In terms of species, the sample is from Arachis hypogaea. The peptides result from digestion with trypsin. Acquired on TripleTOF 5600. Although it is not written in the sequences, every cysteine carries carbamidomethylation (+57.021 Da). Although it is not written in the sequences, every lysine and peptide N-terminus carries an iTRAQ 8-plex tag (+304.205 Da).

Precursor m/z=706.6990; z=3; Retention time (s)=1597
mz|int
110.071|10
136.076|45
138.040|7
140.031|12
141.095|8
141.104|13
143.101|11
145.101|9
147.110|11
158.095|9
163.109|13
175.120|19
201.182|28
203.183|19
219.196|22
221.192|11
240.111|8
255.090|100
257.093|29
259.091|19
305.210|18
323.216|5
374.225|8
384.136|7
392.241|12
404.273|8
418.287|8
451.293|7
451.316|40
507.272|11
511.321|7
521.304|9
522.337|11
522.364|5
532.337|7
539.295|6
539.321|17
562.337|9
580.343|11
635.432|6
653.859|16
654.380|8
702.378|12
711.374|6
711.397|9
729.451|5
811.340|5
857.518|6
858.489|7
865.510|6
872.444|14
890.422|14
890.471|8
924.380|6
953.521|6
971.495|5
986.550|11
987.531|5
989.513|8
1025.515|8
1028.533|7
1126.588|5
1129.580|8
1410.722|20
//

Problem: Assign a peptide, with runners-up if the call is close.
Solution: SFYTSVPASYMEK (secure)

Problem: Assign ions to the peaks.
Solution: 136.076 immonium Y | 305.210 cleaved tag | 392.241 b1 | 451.316 y1 | 511.321 a2 | 521.304 b2-18 | 539.321 b2 | 702.378 b3 | 711.397 y3 | 872.444 b5-18 | 890.471 b5 | 971.495 b6-18 | 989.513 b6 | 1129.580 y7

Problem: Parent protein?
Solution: DUF7903 domain-containing protein (Ahy_B01g051671, A0A445AMH8), residues 200 to 212; number of other genes with the same peptide: 1.

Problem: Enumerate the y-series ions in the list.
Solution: y1, y3 and y7.